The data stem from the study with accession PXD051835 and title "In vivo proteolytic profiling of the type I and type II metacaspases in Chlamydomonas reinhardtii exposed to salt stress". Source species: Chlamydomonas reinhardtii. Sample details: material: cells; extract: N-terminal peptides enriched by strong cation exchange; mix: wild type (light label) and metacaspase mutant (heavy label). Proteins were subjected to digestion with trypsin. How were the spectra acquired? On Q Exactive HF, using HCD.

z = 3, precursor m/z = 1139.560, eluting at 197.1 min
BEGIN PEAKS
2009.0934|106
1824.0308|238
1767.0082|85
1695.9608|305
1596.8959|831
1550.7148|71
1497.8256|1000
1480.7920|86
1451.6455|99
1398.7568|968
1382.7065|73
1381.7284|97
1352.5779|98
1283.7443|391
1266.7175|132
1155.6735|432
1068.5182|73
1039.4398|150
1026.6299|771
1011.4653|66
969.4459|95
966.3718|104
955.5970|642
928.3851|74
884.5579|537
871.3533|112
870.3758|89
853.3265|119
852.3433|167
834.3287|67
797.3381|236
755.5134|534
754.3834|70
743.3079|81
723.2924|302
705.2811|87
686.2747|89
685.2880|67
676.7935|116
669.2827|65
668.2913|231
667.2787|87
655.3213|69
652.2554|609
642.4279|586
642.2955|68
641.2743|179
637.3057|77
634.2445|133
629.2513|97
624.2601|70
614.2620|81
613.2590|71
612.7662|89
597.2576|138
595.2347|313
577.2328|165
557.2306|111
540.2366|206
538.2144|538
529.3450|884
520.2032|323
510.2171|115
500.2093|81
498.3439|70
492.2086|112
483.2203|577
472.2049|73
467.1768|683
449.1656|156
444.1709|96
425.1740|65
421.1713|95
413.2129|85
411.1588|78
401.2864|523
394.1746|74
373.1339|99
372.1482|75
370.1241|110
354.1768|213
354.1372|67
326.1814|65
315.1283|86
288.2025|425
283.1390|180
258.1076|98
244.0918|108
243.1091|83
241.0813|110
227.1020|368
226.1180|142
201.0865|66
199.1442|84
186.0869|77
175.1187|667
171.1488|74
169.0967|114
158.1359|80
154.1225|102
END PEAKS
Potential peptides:
* [Gln->pyro-Glu]-QEEPAGGAEGGAEGGQGGAGAVVVDQEAAELLQLLR (99%)
Mods: cyclisation to pyroglutamate on the N-terminus
Chemical formula: C143H230N42O55
Theoretical neutral mass: 3415.6492 Da
Explained intensity: 76%
Cleavages seen: 26 of 35
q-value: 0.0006
From protein: DUF7880 domain-containing protein (CHLRE_16g684150v5, A8IS75)
Position in protein: 238-273
Species: Chlamydomonas reinhardtii
Order not fixed by the main ion series: Q1-E2, A12-Q16, G17-A19, D25-Q26
Fragment assignments:
- int PA, 169.0967
- int VV-CO, 171.1488
- y1, 175.1187
- int GQ, 186.0869
- int VV, 199.1442
- int AE, 201.0865
- int PAG, 226.1180
- int EP, 227.1020
- b2, 241.0813
- int GGQ, 243.1091
- int DQ, 244.0918
- int QE, 258.1076
- int PAGG, 283.1390
- y2, 288.2025
- int GGAE, 315.1283
- int PAGGA, 354.1768
- b3, 370.1241
- int EGGQ, 372.1482
- int DQE, 373.1339
- y3, 401.2864
- int DQEA, 444.1709
- b4-H2O, 449.1656
- b4, 467.1768
- int VDQE, 472.2049
- int PAGGAE, 483.2203
- a5, 510.2171
- b5-H2O, 520.2032
- y4, 529.3450
- b5, 538.2144
- b6, 595.2347
- a7, 624.2601
- b7-H2O, 634.2445
- y5, 642.4279
- b7, 652.2554
- b8-H2O, 705.2811
- b8, 723.2924
- y6, 755.5134
- b9-H2O, 834.3287
- b9, 852.3433
- y7, 884.5579
- y8, 955.5970
- b11, 966.3718
- y9, 1026.6299
- y10, 1155.6735
- y12-NH3, 1381.7284
- y12, 1398.7568
- y13-NH3, 1480.7920
- y13, 1497.8256
- y14, 1596.8959
- y15, 1695.9608
- y16, 1767.0082
- y17, 1824.0308
- y20, 2009.0934